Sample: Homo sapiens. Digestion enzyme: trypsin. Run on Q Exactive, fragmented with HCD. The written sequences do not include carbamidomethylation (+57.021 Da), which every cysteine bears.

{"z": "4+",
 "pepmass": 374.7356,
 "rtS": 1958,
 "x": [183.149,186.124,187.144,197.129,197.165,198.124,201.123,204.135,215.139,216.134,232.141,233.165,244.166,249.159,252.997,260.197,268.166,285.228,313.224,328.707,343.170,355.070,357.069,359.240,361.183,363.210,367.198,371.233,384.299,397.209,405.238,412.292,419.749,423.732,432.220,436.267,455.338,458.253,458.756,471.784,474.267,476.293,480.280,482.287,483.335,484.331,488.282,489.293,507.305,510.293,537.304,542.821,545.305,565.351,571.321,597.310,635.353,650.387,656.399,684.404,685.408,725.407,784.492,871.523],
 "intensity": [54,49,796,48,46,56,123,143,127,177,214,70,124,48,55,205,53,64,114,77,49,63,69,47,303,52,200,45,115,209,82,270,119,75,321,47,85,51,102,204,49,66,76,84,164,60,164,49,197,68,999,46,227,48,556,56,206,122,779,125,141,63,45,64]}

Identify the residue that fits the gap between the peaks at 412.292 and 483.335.
The residue matching the gap of 71.043 is alanine (A), residue mass 71.037.

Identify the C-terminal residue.
K (lysine).

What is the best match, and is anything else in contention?
KIAVAAASKPAVEIK
Conf.: 0.99

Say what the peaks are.
b5-H2O 2+ (233.165); y2 (260.197); int(PAV) (268.166); a3 (285.228); b3 (313.224); y6 2+ (328.707); y3-H2O (371.233); a4 (384.299); int(PAVE) (397.209); b4 (412.292); y8 2+ (436.267); a5 (455.338); y9 2+ (471.784); b5 (483.335); y10 2+ (507.305); int(PAVEI) (510.293); y11 2+ (542.821); y6 (656.399); y7 (784.492); y8 (871.523)

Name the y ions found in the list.
y2, y6, y7, y8, y9, y10 and y11.

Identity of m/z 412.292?
The m/z 412.292 peak is b4, meaning the first 4 residues (KIAV), charge 1+.

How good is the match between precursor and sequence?
Error in ppm: 0.0 (calculated m/z 374.7356).